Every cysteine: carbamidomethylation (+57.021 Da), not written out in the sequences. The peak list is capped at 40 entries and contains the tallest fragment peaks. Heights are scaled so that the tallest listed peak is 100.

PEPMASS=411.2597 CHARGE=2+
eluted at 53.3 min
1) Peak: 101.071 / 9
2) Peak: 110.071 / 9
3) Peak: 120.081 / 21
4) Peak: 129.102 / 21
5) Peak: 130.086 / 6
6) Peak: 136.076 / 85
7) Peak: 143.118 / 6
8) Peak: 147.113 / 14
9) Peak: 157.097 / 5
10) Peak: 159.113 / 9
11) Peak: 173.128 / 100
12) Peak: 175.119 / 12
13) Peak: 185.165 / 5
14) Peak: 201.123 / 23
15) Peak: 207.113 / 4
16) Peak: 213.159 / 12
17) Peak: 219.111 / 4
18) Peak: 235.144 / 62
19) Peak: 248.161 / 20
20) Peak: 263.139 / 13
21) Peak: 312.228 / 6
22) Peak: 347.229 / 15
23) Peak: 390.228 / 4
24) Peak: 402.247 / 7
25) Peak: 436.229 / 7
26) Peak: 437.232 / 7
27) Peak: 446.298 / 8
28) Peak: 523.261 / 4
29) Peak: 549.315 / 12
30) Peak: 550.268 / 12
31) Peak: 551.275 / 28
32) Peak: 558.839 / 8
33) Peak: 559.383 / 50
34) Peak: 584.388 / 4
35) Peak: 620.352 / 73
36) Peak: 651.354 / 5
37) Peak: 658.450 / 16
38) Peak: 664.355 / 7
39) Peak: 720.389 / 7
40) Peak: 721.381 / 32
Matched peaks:
147.113  y1
248.161  y2
347.229  y3
446.298  y4
559.383  y5
658.450  y6
263.139  b2
129.102  y1-H2O
130.086  y1-NH3
235.144  a2
312.228  int. VLV
136.076  immonium Y
Suggested sequence: YVLVVTK (99%)
Modified residues: none; Monoisotopic mass: 820.5058 Da; Error: -1.2 ppm; Intensity explained: 42%; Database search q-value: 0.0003; Neutral mass: 820.505 Da

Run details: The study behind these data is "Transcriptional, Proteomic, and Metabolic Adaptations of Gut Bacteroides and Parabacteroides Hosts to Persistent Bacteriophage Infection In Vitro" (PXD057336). Proteins were proteolysed with trypsin. Instrument: Orbitrap Exploris 480; fragmentation: HCD.